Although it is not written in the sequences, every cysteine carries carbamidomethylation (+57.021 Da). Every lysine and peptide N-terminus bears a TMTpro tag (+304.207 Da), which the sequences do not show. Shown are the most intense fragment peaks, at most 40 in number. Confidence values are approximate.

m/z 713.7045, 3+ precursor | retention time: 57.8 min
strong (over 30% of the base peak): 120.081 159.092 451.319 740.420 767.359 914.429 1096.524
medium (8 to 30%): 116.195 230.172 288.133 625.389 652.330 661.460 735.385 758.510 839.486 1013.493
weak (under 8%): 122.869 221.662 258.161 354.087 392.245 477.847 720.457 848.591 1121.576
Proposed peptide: SMEDFVTWVDSSK
Confidence in the match: 0.99
PTMs: only the fixed ones | Calculated mass: 2138.0851 Da | Explained intensity: 82% | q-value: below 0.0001 | Protein match: U3 small nucleolar ribonucleoprotein protein IMP3 (Imp3, Q921Y2) | Observed mass: 2138.092 Da | Residues whose order the peaks leave open: M2-E3, T7-W8
Peak identities:
767.359 b4
159.092 W immonium
120.081 F immonium
914.429 b5
451.319 y1
1096.524 b7-H2O
740.420 y4
625.389 y3
735.385 y10-H2O++
652.330 b3
839.486 y5
1013.493 b6
288.133 internal-TW
392.245 b1

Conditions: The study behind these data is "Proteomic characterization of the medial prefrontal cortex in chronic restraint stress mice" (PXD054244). The biological material was derived from Mus musculus. Sample details: material: medial prefrontal cortex. For digestion, trypsin was used. The spectra were recorded on Orbitrap Fusion Lumos.